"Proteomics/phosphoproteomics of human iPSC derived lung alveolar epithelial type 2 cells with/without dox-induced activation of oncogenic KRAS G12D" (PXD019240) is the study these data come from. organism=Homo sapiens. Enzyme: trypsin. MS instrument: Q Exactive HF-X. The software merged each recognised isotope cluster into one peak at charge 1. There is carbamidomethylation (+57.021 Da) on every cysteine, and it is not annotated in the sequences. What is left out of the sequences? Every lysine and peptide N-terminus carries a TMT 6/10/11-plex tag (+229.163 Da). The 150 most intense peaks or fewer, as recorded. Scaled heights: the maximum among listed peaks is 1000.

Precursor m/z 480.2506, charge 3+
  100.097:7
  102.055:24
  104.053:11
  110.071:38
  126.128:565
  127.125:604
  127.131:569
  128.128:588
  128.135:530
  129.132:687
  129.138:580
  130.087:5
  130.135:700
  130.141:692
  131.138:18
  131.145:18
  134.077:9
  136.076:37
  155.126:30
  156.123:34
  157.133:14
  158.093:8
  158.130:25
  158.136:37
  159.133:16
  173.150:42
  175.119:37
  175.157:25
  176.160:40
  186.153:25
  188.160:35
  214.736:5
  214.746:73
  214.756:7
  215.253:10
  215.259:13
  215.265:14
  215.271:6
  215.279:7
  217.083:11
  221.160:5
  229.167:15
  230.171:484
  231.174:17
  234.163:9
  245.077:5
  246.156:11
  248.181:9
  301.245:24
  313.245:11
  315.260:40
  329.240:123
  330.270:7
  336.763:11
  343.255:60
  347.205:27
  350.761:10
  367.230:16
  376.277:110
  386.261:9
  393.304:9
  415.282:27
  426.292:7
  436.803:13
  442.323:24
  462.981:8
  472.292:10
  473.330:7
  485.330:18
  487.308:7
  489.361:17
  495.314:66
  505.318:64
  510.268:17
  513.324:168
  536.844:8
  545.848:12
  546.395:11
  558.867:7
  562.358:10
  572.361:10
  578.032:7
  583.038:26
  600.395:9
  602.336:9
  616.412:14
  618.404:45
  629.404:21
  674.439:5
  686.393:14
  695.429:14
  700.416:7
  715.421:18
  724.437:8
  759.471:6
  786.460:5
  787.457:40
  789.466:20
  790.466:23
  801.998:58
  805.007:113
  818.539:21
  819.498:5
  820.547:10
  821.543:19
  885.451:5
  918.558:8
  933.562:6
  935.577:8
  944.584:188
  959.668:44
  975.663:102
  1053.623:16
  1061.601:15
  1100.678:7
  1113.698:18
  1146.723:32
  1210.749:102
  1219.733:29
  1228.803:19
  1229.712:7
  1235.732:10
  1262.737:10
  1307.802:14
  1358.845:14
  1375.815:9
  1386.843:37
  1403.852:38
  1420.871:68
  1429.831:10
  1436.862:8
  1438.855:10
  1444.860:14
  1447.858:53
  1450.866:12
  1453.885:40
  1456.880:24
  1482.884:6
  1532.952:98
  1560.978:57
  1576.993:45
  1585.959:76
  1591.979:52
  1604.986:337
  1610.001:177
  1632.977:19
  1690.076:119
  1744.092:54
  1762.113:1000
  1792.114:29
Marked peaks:
y1 +R 175.119
y2 +A 246.156
y3 +T 347.205
y4 +Y 510.268
b1 +V 329.240
b2 +I 442.323
b4 +ED 686.393
y1-NH3 158.093
a1 301.245
immonium E 102.055
immonium Y 136.076
tag ion 230.171
reporter ion 126.128
reporter ion 127.125
reporter ion 127.131
reporter ion 128.128
reporter ion 128.135
reporter ion 129.132
reporter ion 129.138
reporter ion 130.135
reporter ion 130.141
reporter ion 131.138
reporter ion 131.145
tag ion isotope 231.174
Peptide: VIEDNEYTAR, 90%
Modifications: only the fixed ones
Precursor error: -0.2 ppm
Share of listed intensity explained: 57%
Backbone bonds with an ion: 7 of 9
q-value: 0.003
Precursor neutral mass: 1437.730 Da